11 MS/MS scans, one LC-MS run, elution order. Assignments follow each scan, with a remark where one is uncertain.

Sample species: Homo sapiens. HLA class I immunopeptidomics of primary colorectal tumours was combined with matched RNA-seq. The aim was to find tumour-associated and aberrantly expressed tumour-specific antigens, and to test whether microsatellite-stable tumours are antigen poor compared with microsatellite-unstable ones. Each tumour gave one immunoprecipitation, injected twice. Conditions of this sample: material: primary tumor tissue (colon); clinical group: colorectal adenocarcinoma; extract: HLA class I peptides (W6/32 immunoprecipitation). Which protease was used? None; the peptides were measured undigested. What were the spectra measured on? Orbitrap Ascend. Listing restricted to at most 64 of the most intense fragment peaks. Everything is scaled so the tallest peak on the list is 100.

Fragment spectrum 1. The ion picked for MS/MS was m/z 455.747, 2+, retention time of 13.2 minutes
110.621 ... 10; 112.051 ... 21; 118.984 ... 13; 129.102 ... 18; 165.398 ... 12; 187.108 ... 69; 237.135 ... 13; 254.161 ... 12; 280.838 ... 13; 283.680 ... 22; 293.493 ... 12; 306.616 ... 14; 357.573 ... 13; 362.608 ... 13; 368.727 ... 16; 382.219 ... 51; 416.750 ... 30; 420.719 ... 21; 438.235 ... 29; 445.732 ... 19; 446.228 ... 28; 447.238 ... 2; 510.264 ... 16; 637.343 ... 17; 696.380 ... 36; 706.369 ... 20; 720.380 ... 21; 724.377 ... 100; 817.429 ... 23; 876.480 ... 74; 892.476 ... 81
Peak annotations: none
Candidates: no confident match

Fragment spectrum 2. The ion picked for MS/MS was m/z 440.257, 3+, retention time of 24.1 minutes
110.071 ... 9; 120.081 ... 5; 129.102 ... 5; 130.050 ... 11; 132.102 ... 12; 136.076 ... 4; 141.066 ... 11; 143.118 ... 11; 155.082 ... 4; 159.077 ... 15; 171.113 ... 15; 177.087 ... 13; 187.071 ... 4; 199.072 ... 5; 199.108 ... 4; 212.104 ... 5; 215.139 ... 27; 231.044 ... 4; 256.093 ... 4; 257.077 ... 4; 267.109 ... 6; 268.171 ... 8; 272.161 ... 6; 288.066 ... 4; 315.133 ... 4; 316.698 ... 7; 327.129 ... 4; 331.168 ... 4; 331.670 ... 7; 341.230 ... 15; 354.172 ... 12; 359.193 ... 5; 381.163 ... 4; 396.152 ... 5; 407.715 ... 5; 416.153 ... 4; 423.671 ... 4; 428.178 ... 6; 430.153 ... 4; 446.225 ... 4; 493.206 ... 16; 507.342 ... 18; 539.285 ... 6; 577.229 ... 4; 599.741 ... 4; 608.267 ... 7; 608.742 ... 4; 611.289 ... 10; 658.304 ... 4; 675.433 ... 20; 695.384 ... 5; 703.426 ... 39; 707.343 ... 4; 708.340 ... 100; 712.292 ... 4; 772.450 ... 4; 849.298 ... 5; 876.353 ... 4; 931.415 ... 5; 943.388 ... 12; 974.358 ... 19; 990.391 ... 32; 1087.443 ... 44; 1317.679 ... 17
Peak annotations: none
Candidates: no confident match

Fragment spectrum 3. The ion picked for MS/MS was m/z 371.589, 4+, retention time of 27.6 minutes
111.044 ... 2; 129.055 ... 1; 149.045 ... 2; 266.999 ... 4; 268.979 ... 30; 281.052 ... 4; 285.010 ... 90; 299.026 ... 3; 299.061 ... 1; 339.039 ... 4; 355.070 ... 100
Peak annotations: none
Candidates: unidentified

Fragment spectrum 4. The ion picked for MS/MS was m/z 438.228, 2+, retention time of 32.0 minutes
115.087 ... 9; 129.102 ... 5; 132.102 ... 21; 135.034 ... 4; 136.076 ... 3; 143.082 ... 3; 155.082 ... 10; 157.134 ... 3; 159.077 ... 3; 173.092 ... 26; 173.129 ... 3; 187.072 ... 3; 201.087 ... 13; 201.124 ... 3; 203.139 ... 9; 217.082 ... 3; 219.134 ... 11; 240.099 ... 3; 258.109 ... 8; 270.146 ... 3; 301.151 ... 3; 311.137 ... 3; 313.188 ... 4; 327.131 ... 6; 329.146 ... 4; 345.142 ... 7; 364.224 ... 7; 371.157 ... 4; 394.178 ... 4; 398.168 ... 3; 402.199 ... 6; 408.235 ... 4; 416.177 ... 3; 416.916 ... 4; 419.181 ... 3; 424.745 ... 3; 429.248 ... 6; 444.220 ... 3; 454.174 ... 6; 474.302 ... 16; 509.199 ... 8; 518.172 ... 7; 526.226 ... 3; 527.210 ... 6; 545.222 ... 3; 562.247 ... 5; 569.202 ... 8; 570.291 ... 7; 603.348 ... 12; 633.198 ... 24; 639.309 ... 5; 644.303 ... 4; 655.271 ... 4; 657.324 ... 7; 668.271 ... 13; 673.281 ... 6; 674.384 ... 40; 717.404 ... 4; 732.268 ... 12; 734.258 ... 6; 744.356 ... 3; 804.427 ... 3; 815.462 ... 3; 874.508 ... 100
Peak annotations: 132.10: y1, 219.13: y2, 402.20: b4, 570.29: b6, 657.32: b7, 744.36: b8, 201.12: y2-H2O, 270.15: b3-NH3, 639.31: b7-H2O
Candidates: {"KASDPASSL": "fair", "TDQALAGSL": "speculative"}
The evidence is split between these peptides.

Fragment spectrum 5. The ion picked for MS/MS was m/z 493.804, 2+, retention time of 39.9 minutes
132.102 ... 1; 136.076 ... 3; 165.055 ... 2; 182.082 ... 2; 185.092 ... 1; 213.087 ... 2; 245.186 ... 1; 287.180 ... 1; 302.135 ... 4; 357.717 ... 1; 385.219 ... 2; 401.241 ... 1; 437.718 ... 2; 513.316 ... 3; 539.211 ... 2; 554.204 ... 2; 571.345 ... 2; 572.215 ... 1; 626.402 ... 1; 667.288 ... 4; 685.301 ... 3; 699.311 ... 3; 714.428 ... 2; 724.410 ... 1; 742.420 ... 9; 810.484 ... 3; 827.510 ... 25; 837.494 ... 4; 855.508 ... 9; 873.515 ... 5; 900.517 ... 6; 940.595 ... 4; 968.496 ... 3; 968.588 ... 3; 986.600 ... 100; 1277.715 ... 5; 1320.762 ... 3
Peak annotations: 132.10: y1, 245.19: y2, 385.22: b3, 513.32: b4, 742.42: b7, 855.51: b8, 724.41: b7-H2O, 837.49: b8-H2O, 714.43: a7, 827.51: a8, 986.60: precursor
Candidates: {"REVKTGALL": "good"}
Share of listed intensity explained: 70% | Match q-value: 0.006

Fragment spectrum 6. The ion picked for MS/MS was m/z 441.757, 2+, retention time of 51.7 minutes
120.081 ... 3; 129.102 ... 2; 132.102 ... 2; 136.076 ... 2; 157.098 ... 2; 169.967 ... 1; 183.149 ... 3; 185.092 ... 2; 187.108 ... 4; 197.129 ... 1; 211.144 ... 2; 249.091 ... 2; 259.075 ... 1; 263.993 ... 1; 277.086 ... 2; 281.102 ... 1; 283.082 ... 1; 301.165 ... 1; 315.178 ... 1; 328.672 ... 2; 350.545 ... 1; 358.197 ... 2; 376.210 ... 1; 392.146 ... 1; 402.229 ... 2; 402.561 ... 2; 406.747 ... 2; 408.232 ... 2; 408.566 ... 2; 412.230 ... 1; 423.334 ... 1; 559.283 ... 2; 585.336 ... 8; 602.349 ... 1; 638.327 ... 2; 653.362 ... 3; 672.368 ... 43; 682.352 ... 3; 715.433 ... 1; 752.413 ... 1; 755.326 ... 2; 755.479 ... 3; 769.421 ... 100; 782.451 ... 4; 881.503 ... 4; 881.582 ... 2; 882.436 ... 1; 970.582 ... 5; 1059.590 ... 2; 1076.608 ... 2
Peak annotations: 132.10: y1, 358.20: y3, 585.34: y5, 672.37: y6, 769.42: y7, 211.14: b2, 376.21: b7 2+, 183.15: a2, 157.10: internal PS-CO, 185.09: internal PS, 315.18: internal SAR, 412.23: internal PSAR, 638.33: internal PSARPE
Candidates: {"LPSARPEL": "good"}
Share of listed intensity explained: 70% | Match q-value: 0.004

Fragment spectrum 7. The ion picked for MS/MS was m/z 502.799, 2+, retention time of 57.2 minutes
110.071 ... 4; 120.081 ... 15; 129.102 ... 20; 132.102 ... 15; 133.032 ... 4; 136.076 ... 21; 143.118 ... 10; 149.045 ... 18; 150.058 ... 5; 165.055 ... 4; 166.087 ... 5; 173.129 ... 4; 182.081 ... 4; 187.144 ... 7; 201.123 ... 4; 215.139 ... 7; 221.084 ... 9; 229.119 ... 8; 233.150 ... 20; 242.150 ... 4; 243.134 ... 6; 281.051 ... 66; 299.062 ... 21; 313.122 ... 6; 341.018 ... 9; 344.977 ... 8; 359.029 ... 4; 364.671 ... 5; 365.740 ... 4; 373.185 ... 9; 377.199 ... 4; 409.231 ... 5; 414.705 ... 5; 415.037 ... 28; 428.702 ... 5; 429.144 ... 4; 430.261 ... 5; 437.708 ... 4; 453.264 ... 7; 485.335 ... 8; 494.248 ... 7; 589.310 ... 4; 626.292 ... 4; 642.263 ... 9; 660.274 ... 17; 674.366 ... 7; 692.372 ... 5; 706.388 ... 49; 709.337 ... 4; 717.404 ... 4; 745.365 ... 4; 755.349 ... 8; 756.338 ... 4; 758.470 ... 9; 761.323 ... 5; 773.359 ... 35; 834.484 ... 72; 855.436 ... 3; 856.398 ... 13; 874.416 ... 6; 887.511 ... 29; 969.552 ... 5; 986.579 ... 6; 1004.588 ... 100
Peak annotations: 706.39: y6, 834.48: y7, 758.47: b7, 887.51: b8, 229.12: y2-H2O, 409.23: y7-NH3 2+, 143.12: a2, 1004.59: precursor, 120.08: imm(F)
Candidates: {"GLKGRVFEV": "fair"}

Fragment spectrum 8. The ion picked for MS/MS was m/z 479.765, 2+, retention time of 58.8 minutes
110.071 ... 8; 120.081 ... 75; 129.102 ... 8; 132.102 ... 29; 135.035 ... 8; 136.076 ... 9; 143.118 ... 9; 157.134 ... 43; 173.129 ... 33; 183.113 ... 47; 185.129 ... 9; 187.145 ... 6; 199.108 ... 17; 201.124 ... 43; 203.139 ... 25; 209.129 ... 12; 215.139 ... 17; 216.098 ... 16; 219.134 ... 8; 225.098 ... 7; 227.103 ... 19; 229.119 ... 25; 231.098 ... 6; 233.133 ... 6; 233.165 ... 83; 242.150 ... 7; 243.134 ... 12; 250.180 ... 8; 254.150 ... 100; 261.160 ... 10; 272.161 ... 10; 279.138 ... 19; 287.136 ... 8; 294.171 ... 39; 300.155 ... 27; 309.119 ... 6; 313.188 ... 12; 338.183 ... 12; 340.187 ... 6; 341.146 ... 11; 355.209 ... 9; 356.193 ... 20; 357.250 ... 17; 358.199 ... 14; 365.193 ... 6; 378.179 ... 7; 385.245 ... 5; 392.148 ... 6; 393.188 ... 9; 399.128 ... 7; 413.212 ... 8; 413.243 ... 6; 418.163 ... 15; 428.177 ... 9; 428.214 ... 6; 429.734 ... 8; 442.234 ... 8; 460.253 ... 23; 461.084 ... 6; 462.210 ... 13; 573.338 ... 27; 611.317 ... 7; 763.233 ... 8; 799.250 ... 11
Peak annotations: none
Candidates: not identified

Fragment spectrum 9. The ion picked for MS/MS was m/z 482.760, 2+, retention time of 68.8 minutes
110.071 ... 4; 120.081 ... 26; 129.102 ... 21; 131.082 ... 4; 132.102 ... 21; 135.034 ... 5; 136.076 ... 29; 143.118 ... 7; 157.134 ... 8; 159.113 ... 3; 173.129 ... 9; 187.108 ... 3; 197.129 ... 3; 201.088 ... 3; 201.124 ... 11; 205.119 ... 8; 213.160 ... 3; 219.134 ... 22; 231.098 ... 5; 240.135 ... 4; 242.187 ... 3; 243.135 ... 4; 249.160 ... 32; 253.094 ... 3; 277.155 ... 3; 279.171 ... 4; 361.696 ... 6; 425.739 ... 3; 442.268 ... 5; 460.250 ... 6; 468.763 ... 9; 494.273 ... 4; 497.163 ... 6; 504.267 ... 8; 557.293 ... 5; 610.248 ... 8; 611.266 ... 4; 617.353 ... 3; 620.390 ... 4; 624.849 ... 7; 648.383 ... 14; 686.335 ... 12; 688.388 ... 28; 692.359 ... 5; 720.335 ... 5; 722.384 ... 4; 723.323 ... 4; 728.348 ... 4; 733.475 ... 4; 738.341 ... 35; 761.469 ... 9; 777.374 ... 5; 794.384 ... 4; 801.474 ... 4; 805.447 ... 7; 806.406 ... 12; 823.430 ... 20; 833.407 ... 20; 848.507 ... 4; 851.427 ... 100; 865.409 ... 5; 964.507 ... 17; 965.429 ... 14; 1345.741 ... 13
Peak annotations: none
Candidates: none found

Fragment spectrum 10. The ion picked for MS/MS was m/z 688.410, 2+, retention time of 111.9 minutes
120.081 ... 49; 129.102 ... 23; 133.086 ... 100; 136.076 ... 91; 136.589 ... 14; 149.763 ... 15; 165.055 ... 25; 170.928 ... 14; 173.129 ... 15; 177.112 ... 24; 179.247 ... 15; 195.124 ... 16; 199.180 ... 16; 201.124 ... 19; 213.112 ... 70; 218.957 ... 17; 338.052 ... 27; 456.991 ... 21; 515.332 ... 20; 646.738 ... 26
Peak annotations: none
Candidates: no reliable match

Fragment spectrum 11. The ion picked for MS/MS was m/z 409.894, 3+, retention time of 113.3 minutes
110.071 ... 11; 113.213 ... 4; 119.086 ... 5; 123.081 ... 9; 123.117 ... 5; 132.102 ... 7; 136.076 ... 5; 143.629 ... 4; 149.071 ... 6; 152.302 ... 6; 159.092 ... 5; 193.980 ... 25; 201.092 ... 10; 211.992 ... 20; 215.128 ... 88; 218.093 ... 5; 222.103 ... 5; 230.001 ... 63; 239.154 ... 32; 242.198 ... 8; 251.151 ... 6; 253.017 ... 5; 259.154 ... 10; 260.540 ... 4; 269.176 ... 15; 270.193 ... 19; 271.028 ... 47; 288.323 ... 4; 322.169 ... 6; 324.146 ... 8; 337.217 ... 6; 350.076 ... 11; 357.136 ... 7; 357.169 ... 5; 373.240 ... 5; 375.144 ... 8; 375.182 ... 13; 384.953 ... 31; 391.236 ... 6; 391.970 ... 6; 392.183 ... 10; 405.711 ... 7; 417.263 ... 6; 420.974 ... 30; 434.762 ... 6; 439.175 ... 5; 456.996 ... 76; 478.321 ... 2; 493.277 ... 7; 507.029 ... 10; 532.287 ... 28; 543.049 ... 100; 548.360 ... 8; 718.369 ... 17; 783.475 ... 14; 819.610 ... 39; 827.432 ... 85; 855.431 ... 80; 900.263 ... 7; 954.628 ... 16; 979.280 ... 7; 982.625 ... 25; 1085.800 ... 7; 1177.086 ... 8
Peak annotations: 132.10: y1, 373.24: y3, 270.19: b2, 417.26: b3, 532.29: b4, 718.37: b5, 855.43: b6, 493.28: y4-NH3, 242.20: a2, 827.43: a6, 110.07: imm(H), 159.09: imm(W)
Candidates: {"RLFDWHIQL": "good"}
Share of listed intensity explained: 24% | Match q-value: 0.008